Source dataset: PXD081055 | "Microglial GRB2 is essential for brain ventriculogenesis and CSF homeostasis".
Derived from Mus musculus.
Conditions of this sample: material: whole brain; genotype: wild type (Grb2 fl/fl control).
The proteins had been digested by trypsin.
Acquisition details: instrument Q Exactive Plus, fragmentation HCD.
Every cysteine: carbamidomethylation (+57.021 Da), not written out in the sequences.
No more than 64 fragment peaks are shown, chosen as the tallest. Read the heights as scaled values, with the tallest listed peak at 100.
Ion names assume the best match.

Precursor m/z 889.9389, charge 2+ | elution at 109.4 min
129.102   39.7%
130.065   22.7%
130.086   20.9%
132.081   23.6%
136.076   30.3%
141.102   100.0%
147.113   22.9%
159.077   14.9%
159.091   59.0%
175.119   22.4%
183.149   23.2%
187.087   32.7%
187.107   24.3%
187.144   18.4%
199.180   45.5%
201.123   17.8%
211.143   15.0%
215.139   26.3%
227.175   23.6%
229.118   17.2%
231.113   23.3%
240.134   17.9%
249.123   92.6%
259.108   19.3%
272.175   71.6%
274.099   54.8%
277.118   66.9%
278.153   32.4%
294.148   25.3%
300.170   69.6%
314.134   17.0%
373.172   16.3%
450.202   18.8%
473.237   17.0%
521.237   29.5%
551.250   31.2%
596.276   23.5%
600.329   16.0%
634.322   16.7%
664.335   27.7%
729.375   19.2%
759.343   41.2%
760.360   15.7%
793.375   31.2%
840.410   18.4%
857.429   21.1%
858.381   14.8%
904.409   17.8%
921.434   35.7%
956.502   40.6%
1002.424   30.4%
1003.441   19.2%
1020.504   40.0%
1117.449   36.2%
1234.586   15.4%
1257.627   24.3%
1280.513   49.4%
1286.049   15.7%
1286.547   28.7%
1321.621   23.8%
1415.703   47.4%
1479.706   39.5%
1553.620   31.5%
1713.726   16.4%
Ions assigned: 147.113 = y_1 | 294.148 = y_2 | 551.250 = y_4 | 664.335 = y_5 | 793.375 = y_6 | 921.434 = y_7 | 1020.504 = y_8 | 1234.586 = y_10 | 1321.621 = y_11 | 1479.706 = y_13 | 300.170 = b_2 | 129.102 = y_1-H2O | 130.086 = y_1-NH3 | 277.118 = y_2-NH3 | 729.375 = y_6-CH4SO | 857.429 = y_7-CH4SO | 904.409 = y_7-NH3 | 956.502 = y_8-CH4SO | 1257.627 = y_11-CH4SO | 1415.703 = y_13-CH4SO | 840.410 = b_8-H2O | 272.175 = a_2 | 159.091 = immonium W
First choice: LWGTSDVVQEIQEM[Oxidation]K - 99%
Mass error: +4.3 ppm
Matched intensity: 41%
Source protein: Solute carrier family 2, facilitated glucose transporter member 3 (Slc2a3, P32037)
Species: Mus musculus
Order taken from the database: L1-W2, G3-T4, D6-V7, Q12-E13